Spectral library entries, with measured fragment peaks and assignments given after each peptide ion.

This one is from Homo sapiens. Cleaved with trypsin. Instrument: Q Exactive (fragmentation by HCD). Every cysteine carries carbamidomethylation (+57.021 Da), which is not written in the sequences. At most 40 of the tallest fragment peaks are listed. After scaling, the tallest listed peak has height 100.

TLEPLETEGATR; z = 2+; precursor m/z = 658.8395
153.066 ... 4.3
162.019 ... 3.9
170.093 ... 30.2
175.119 ... 14.9 [y1+]
183.149 ... 14.6 [internal PL-CO]
184.002 ... 6.2
187.145 ... 100.0 [a2+]
197.055 ... 4.7
211.144 ... 13.6 [internal PL]
215.139 ... 57.5 [b2+]
218.096 ... 23.2
243.134 ... 4.9 [internal LE]
246.091 ... 5.4
291.047 ... 4.1
338.183 ... 77.7
340.186 ... 11.3 [internal LEP]
344.182 ... 5.9 [b3+]
374.104 ... 4.8
374.149 ... 4.1
394.137 ... 4.0
404.227 ... 20.3 [y4+]
453.209 ... 6.1
478.246 ... 3.8 [y9-H2O++]
487.252 ... 28.2 [y9++]
533.272 ... 9.2 [y5+]
582.252 ... 12.2
634.317 ... 37.2 [y6+]
681.316 ... 5.9
763.362 ... 33.2 [y7+]
775.400 ... 4.3
828.357 ... 4.2
876.442 ... 16.0 [y8+]
879.381 ... 19.8
943.393 ... 12.2
956.469 ... 3.9 [y9-NH3+]
973.493 ... 97.5 [y9+]
1002.489 ... 3.8
1007.444 ... 17.4
1072.453 ... 4.0
1102.546 ... 13.7 [y10+]
Probability correct: 0.99

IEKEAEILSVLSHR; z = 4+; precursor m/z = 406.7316
120.081 ... 7.0
129.052 ... 6.8
129.102 ... 13.7
136.076 ... 6.3
140.037 ... 5.4
147.112 ... 5.5
156.009 ... 9.8
158.965 ... 5.1
159.113 ... 23.1 [internal SV-CO]
162.018 ... 7.7
173.127 ... 5.4 [internal LS-CO]
175.119 ... 37.0 [y1+]
184.001 ... 92.8
187.107 ... 6.0 [internal SV]
201.123 ... 8.5 [internal LS]
215.139 ... 12.3 [a2+]
223.063 ... 20.4
225.097 ... 6.7 [internal SH]
240.134 ... 7.3 [internal EK-H2O]
243.134 ... 7.1 [b2+]
246.995 ... 9.3
256.652 ... 6.5 [y4++]
258.143 ... 7.0 [internal EK]
278.956 ... 8.4
298.747 ... 6.0
299.064 ... 6.8
301.057 ... 7.1
301.141 ... 20.8
312.176 ... 10.4 [y2+]
349.701 ... 10.6 [y6++]
376.965 ... 21.3
382.184 ... 8.0 [y3-NH3+]
399.210 ... 100.0 [y3+]
485.667 ... 8.2
512.293 ... 92.3 [y4+]
571.305 ... 9.9 [b5+]
611.360 ... 29.1 [y5+]
698.393 ... 65.1 [y6+]
700.352 ... 22.3 [b6+]
811.486 ... 10.8 [y7+]
Probability correct: 0.99